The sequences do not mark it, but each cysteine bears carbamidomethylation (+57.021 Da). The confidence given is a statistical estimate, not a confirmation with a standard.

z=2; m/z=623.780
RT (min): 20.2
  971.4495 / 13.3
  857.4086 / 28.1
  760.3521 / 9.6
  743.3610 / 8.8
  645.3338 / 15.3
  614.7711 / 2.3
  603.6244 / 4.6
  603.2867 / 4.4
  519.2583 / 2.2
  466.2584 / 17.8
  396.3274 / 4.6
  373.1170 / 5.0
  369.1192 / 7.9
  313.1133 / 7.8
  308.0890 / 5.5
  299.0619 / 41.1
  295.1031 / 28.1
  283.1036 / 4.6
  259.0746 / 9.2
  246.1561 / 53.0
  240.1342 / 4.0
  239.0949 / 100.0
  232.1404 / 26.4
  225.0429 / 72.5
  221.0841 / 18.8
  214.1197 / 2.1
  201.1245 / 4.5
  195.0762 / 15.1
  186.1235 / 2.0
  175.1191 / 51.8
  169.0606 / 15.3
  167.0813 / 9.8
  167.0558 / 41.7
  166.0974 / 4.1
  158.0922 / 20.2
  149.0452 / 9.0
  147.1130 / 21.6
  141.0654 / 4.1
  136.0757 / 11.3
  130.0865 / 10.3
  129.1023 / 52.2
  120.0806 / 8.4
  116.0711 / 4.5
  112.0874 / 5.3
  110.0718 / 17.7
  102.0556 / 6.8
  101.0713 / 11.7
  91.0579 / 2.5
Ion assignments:
246.1561: y2
175.1191: y1
857.4086: y8
158.0922: y1-NH3
645.3338: y6
971.4495: y9
101.0713: a1
760.3521: y7
259.0746: b2-NH3
112.0874: imm. R-NH3
373.1170: b3-NH3
614.7711: precursor-H2O++
Best candidate: QM(+15.99)NPDANVDAR (0.99)
Modifications: oxidation on M2
Molecular formula: C48H79N17O20S
Monoisotopic mass: 1245.5408 Da
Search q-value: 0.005
Organism: Leishmania mexicana
Neutral mass: 1245.545 Da
Stretches of unproven order: Q1-M2, A6-D9

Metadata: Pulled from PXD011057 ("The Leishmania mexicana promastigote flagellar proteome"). Organism: Leishmania mexicana MHOM/GT/2001/U1103. The sample: run type: fraction series; time: promastigote stage; material: deflagellated cell bodies; extract: detergent-soluble (1% octylglucoside supernatant); fraction: gel slice 3. Enzyme used for proteolysis: trypsin. Instrument | Q Exactive.